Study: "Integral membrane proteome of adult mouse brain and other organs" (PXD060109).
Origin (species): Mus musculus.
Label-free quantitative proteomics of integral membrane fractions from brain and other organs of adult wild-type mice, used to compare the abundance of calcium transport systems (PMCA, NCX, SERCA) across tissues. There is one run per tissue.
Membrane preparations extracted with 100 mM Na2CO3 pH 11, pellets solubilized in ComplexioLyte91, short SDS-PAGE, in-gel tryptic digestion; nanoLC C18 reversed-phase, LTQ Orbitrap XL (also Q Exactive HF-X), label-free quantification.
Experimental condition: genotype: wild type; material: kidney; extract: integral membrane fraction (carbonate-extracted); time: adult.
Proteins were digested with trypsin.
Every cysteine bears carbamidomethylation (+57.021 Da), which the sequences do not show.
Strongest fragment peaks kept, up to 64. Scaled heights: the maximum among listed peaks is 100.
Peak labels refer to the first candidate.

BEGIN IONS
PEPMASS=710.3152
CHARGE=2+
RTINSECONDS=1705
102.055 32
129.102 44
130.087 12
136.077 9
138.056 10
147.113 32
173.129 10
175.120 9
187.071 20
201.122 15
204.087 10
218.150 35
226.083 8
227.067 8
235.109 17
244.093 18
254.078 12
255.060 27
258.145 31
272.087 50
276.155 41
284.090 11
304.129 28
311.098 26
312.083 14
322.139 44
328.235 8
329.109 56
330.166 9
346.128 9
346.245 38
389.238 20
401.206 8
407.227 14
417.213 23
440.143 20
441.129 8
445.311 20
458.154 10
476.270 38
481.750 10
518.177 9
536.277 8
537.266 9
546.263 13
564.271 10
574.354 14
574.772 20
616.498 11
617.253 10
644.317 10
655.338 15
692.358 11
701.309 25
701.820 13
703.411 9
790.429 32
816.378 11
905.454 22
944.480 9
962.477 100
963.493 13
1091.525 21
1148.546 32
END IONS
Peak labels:
| m/z | ion |
|---|---|
| 147.113 | y1 |
| 218.150 | y2 |
| 346.245 | y3 |
| 445.311 | y4 |
| 574.354 | y5 |
| 790.429 | y7 |
| 905.454 | y8 |
| 962.477 | y9 |
| 481.750 | y9^2+ |
| 1091.525 | y10 |
| 546.263 | y10^2+ |
| 1148.546 | y11 |
| 574.772 | y11^2+ |
| 272.087 | b2 |
| 329.109 | b3 |
| 458.154 | b4 |
| 129.102 | y1-18 |
| 130.087 | y1-17 |
| 201.122 | y2-17 |
| 328.235 | y3-18 |
| 944.480 | y9-18 |
| 537.266 | y10-18^2+ |
| 254.078 | b2-18 |
| 255.060 | b2-17 |
| 311.098 | b3-18 |
| 312.083 | b3-17 |
| 440.143 | b4-18 |
| 441.129 | b4-17 |
| 244.093 | a2 |
| 701.309 | precursor-18^2+ |
| 187.071 | int. EG |
| 102.055 | E immonium |
Proposed peptides: {"[Formyl]-NEGEGDSEEVKAK": "60%"}
Neutral mass: 1418.616 Da